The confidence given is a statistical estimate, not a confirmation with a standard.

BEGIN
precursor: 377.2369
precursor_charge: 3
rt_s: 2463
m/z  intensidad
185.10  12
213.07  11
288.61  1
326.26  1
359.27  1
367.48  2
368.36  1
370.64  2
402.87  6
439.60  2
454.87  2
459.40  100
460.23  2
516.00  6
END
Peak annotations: y7++ (402.87), y8++ +I (459.40), y9++ +I (516.00), b2 +VI (213.07), a2 (185.10)
Best candidate: VIIIDSVSKR (almost certain)
Mods: none | Calculated monoisotopic mass: 1128.6867 Da | Precursor mass error: +2.0 ppm | Share of listed intensity explained: 90% | Bonds covered: 3 of 9 | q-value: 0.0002 | From protein: Aminotransferase (aspB, Q18BK6) | Protein positions: 227-236 | Protein's organism: Clostridioides difficile

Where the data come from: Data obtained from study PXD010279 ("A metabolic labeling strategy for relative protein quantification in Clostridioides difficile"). The material is from Clostridioides difficile 630. Recorded for this sample: strain: 630Δerm; material: cells; extract: cytosolic protein fraction; medium: brain heart infusion (BHI) complex medium; time: late exponential phase; internal standard: 15N-labelled cells grown on 15N-CDCM. Digested with trypsin. The fragmentation method was CID, and the measurements were made on LTQ Orbitrap Velos. Fragment m/z values are accurate only to about 0.5.